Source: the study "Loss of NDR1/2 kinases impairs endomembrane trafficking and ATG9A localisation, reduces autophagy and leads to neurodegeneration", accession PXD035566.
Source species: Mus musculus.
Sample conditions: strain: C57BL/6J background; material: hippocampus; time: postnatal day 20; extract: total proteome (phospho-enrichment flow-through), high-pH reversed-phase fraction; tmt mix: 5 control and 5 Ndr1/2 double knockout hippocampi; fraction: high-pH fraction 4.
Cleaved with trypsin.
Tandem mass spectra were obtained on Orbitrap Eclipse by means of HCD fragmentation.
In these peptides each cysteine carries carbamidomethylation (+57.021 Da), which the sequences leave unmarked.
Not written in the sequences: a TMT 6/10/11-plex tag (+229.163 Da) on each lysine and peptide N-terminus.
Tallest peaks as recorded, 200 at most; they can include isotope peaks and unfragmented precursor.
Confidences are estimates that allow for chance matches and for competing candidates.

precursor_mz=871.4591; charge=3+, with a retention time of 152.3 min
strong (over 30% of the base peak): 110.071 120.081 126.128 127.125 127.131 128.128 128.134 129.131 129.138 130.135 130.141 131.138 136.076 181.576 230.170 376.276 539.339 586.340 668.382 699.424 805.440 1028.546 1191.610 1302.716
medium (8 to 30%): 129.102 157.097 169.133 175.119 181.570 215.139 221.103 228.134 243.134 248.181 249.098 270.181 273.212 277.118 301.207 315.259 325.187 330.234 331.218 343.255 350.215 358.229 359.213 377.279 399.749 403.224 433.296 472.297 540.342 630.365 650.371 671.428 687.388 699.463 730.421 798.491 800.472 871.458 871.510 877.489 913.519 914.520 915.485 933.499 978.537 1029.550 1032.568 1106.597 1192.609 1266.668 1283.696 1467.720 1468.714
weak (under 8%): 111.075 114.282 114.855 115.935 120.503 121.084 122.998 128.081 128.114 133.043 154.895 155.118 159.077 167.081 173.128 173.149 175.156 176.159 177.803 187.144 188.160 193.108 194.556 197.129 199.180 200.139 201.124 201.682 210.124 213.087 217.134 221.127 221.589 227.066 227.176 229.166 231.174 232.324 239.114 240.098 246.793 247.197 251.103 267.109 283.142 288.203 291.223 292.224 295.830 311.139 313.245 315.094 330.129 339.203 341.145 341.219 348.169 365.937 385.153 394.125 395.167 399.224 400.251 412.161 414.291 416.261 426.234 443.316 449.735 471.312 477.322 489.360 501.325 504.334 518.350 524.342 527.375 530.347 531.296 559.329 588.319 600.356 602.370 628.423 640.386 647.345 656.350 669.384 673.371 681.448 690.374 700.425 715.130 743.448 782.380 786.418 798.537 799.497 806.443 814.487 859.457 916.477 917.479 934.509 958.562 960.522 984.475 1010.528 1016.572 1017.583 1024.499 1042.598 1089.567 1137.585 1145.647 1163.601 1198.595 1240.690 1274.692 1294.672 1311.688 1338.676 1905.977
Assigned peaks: 376.276 = y_1, 539.339 = y_2, 668.382 = y_3, 805.440 = y_4, 403.224 = y_4^2, 933.499 = y_5, 1032.568 = y_6, 1145.647 = y_7, 1274.692 = y_8, 359.213 = b_1, 472.297 = b_2, 586.340 = b_3, 699.424 = b_4, 798.491 = b_5, 913.519 = b_6, 1028.546 = b_7, 1191.610 = b_8, 1338.676 = b_9, 1467.720 = b_10, 650.371 = y_3-H2O, 915.485 = y_5-H2O, 916.477 = y_5-NH3, 1010.528 = b_7-H2O, 331.218 = a_1, 671.428 = a_4, 871.458 = prec^3, 200.139 = int IN-CO, 215.139 = int EL-CO, 228.134 = int IN, 239.114 = int HE-CO, 243.134 = int EL, 249.098 = int HE-H2O, 267.109 = int HE, 277.118 = int FE, 283.142 = int YF-CO, 311.139 = int YF, 330.129 = int VDD, 341.219 = int INL, 394.125 = int DDY, 395.167 = int QHE, 110.071 = imm(H), 120.081 = imm(F), 136.076 = imm(Y), 230.170 = cleaved tag, 126.128 = reporter ion, 127.125 = reporter ion, 127.131 = reporter ion, 128.128 = reporter ion, 128.134 = reporter ion, 129.131 = reporter ion, 129.138 = reporter ion, 130.135 = reporter ion, 130.141 = reporter ion, 131.138 = reporter ion, 111.075 = imm(H) 13C, 121.084 = imm(F) 13C, 231.174 = cleaved tag 13C, 377.279 = y_1 13C, 540.342 = y_2 13C, 669.384 = y_3 13C, 700.425 = b_4 13C, 799.497 = b_5 13C, 806.443 = y_4 13C, 914.520 = b_6 13C, 917.479 = y_5-NH3 13C, 934.509 = y_5 13C, 1029.550 = b_7 13C, 1192.609 = b_8 13C, 1468.714 = b_10 13C
Sequences that fit: {"EINLVDDYFELVQHEYK": "secure"}
Mods: only the fixed ones; Precursor error: -0.8 ppm; Cleavages seen: 16 of 16; From protein: Tumor necrosis factor alpha-induced protein 3 (Tnfaip3, Q60769); Location: 338-354; Organism: Mus musculus